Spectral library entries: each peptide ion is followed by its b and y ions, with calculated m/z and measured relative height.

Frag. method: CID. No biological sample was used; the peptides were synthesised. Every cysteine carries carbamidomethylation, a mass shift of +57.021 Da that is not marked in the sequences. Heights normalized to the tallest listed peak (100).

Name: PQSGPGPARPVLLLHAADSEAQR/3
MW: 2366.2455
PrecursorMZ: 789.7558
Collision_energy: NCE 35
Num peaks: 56
226.12 2 b2
252.13 1 y4^2+
303.18 1 y2
313.15 4 b3
353.16 3 y6^2+
370.17 4 b4
374.21 16 y3
388.68 1 y7^2+
424.20 2 y8^2+
424.72 2 b9^2+
467.22 1 b5
473.25 2 b10^2+
492.73 27 y9^2+
503.26 5 y4
522.78 7 b11^2+
524.25 3 b6
549.27 9 y10^2+
579.32 19 b12^2+
590.29 51 y5
605.81 11 y11^2+
635.87 25 b13^2+
662.35 7 y12^2+
692.34 40 b8
692.41 40 b14^2+
705.32 36 y6
760.41 21 y14^2+
760.94 100 b15^2+
776.35 86 y7
796.46 7 b16^2+
831.98 8 b17^2+
838.47 4 y15^2+
847.39 77 y8
848.44 52 b9
873.98 7 y16^2+
889.49 47 b18^2+
922.51 7 y17^2+
933.01 4 b19^2+
945.49 4 b10
951.02 5 y18^2+
984.45 53 y9
997.53 9 b20^2+
999.55 35 y19^2+
1028.06 25 y20^2+
1044.56 7 b11
1071.57 68 y21^2+
1097.07 19 b22^2+
1097.53 19 y10
1135.60 4 y22^2+
1157.64 6 b12
1210.62 5 y11
1270.73 8 b13
1323.70 4 y12
1383.81 15 b14
1422.77 1 y13
1520.87 1 b15
1675.92 1 y15

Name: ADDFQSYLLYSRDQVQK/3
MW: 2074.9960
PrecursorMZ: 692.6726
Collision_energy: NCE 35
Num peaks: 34
275.17 1 y2
302.10 8 b3
374.24 1 y3
387.22 1 y6^2+
430.73 8 y7^2+
449.17 5 b4
502.30 1 y4
512.26 12 y8^2+
568.81 8 y9^2+
577.23 6 b5
617.33 1 y5
625.35 13 y10^2+
664.26 3 b6
706.88 15 y11^2+
730.35 1 b12^2+
750.40 79 y12^2+
773.43 1 y6
787.86 2 b13^2+
814.43 84 y13^2+
827.32 1 b7
851.89 1 b14^2+
860.46 1 y7
887.96 43 y14^2+
901.42 1 b15^2+
940.40 1 b8
945.47 100 y15^2+
965.45 1 b16^2+
1002.99 13 y16^2+
1023.52 1 y8
1053.49 1 b9
1136.61 1 y9
1216.55 1 b10
1249.69 1 y10
1303.58 1 b11

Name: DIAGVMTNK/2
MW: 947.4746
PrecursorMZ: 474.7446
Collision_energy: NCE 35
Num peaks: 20
147.11 1 y1
229.12 38 b2
247.13 1 y4^2+
261.16 3 y2
296.66 1 y5^2+
300.16 15 b3
325.17 1 y6^2+
357.18 6 b4
360.69 10 y7^2+
362.20 9 y3
417.23 1 y8^2+
456.25 27 b5
493.24 34 y4
587.29 6 b6
592.31 7 y5
649.33 38 y6
688.33 3 b7
720.37 100 y7
802.38 2 b8
833.45 1 y8

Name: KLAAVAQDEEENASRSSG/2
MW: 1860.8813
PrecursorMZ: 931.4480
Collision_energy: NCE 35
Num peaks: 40
313.22 4 b3
384.26 6 b4
406.20 4 y4
483.33 19 b5
493.24 12 y5
528.27 1 b10^2+
533.23 1 y10^2+
554.37 11 b6
564.27 9 y6
592.79 1 b11^2+
654.77 2 y12^2+
678.32 23 y7
682.42 9 b7
685.33 1 b13^2+
690.29 1 y13^2+
728.85 1 b14^2+
739.82 1 y14^2+
775.34 1 y15^2+
797.45 33 b8
807.36 43 y8
810.86 1 y16^2+
850.42 11 b16^2+
867.40 4 y17^2+
893.93 18 b17^2+
936.40 7 y9
1055.54 10 b10
1065.44 49 y10
1180.47 45 y11
1184.58 13 b11
1298.62 5 b12
1308.53 33 y12
1369.66 8 b13
1379.57 100 y13
1456.69 3 b14
1478.64 26 y14
1549.67 16 y15
1612.79 1 b15
1620.71 18 y16
1699.82 1 b16
1733.79 6 y17

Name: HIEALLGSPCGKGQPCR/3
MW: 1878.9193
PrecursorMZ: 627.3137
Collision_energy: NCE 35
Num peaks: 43
175.12 1 y1
226.12 1 b4^2+
251.15 12 b2
282.66 1 b5^2+
309.14 1 y5^2+
335.15 1 y2
339.20 1 b6^2+
373.19 1 y6^2+
380.19 1 b3
401.70 1 y7^2+
411.23 1 b8^2+
432.20 7 y3
451.23 3 b4
481.72 1 y8^2+
530.24 18 y9^2+
560.26 3 y4
564.31 7 b5
573.76 6 y10^2+
602.27 18 y11^2+
617.28 9 y5
658.81 10 y12^2+
660.84 1 b13^2+
677.40 8 b6
715.36 9 y13^2+
724.87 5 b14^2+
734.42 3 b7
745.38 2 y6
750.87 17 y14^2+
773.40 1 b15^2+
802.40 4 y7
815.40 100 y15^2+
821.45 7 b8
853.41 2 b16^2+
871.94 25 y16^2+
918.50 1 b9
962.43 1 y8
1059.48 4 y9
1078.54 1 b10
1135.56 1 b11
1146.51 1 y10
1203.54 2 y11
1263.65 1 b12
1316.62 1 y12

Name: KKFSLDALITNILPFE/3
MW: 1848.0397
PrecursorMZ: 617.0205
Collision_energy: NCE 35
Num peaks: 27
246.15 1 b4^2+
257.20 1 b2
295.13 5 y2
360.21 1 b6^2+
392.18 28 y3
404.27 1 b3
452.27 4 b8^2+
491.30 2 b4
505.27 7 y4
508.81 5 b9^2+
559.33 8 b10^2+
616.36 1 b11^2+
618.35 1 y5
672.90 16 b12^2+
719.41 2 b6
729.44 100 b13^2+
732.39 3 y6
790.45 2 b7
833.44 5 y7
851.50 82 b15^2+
860.98 11 y15^2+
903.53 2 b8
946.52 1 y8
1016.61 1 b9
1059.61 1 y9
1231.70 1 b11
1344.79 1 b12

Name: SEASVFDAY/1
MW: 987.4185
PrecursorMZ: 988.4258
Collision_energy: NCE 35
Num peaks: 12
288.12 5 b3
368.15 5 y3
375.15 3 b4
474.22 20 b5
515.21 24 y4
614.28 9 y5
621.29 19 b6
701.31 13 y6
736.31 52 b7
772.35 24 y7
807.35 100 b8
901.39 1 y8

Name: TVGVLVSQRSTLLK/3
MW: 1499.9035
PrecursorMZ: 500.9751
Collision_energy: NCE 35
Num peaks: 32
147.11 1 y1
187.14 1 y3^2+
201.12 7 b2
237.67 1 y4^2+
258.14 1 b3
260.20 1 y2
281.18 1 y5^2+
357.21 1 b4
359.23 1 y6^2+
373.28 1 y3
423.26 1 y7^2+
466.78 1 y8^2+
470.30 1 b5
474.33 1 y4
514.30 1 b10^2+
516.31 2 y9^2+
561.36 1 y5
564.82 1 b11^2+
569.37 1 b6
572.86 6 y10^2+
621.36 1 b12^2+
622.39 1 y11^2+
650.90 100 y12^2+
656.40 1 b7
677.91 1 b13^2+
700.44 1 y13^2+
717.46 1 y6
784.46 1 b8
845.52 1 y7
932.55 1 y8
940.56 1 b9
1027.59 1 b10